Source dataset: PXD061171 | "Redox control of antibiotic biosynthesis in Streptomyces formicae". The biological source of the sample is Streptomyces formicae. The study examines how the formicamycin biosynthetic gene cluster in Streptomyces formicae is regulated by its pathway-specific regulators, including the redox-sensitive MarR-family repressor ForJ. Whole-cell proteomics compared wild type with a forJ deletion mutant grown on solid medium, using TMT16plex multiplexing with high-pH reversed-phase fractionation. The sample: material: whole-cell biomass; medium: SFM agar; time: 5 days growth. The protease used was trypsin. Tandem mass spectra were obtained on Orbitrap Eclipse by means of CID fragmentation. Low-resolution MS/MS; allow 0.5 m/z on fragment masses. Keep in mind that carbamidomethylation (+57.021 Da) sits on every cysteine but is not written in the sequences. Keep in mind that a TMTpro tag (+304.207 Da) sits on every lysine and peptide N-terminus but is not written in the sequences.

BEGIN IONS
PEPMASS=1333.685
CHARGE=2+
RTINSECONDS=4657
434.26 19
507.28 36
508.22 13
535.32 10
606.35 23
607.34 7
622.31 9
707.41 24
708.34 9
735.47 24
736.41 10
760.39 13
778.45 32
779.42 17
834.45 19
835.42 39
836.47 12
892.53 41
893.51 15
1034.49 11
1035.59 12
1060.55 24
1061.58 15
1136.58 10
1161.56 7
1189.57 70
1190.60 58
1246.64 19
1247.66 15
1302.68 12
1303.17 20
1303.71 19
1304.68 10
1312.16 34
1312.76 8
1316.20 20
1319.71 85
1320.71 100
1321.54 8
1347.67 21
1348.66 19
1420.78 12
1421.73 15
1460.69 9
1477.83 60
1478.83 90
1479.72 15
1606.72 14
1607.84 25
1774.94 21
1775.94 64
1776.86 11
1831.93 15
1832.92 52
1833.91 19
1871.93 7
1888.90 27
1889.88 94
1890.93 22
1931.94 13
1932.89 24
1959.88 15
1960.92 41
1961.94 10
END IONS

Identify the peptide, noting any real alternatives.
ETATAGGPAEGTPSTSLVLDQFGR [0.99]

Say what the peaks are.
b1	434.26
y4 or a2	507.28
b2	535.32
b3	606.35
b3+i	607.34
y5	622.31
b4	707.41
b4+i	708.34
y6	735.47
y6+i	736.41
b5-18	760.39
b5	778.45
b5+i	779.42
y7	834.45
b6	835.42
b6+i	836.47
b7	892.53
b7+i	893.51
y9	1034.49
b9	1060.55
b9+i	1061.58
a10	1161.56
b10	1189.57
b10+i	1190.60
b11	1246.64
b11+i	1247.66
y12-17	1302.68
y12	1319.71
b12	1347.67
b12+i	1348.66
y13	1420.78
y14-17	1460.69
y14	1477.83
y15	1606.72
y17	1774.94
y18	1831.93
b17	1832.92
b17+i	1833.91
y19-17	1871.93
y19	1888.90
b18	1931.94
y20	1959.88

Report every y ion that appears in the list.
y5, y6, y7, y9, y12, y13, y14, y15, y17, y18, y19 and y20.